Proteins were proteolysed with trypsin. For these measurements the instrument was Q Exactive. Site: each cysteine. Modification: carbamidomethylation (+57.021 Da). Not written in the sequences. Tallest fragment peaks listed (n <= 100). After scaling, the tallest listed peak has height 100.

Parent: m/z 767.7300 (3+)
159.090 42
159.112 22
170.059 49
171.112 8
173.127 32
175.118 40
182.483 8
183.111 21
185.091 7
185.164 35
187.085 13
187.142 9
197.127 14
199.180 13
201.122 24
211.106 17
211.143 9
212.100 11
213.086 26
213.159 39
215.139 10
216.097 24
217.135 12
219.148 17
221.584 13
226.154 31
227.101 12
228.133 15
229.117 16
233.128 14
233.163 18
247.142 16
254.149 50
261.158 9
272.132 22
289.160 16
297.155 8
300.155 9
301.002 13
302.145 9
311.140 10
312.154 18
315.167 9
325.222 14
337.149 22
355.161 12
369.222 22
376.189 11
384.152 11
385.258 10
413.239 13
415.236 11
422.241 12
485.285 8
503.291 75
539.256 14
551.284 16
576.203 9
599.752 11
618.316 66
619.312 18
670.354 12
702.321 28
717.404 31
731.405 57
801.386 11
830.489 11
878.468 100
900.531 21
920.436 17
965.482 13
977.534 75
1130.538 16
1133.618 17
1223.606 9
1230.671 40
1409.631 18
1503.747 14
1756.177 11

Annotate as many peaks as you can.
159.090 [immonium W]; 175.118 [y1]; 185.164 [a2]; 213.159 [b2]; 254.149 [internal PGV]; 272.132 [y2-NH3]; 289.160 [y2]; 300.155 [internal VEA]; 413.239 [b4]; 485.285 [y4-H2O]; 503.291 [y4]; 618.316 [y5]; 670.354 [b6]; 731.405 [y6]; 878.468 [y7]; 977.534 [y8]; 1133.618 [y10]; 1230.671 [y11]

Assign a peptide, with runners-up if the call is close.
- LVEAAWQSGEPGVVFLDTINR (very high)

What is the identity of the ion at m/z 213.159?
The peak at m/z 213.159 is the ion b2, which here means the first 2 residues (LV), charge 1+.

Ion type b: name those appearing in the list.
b2, b4 and b6.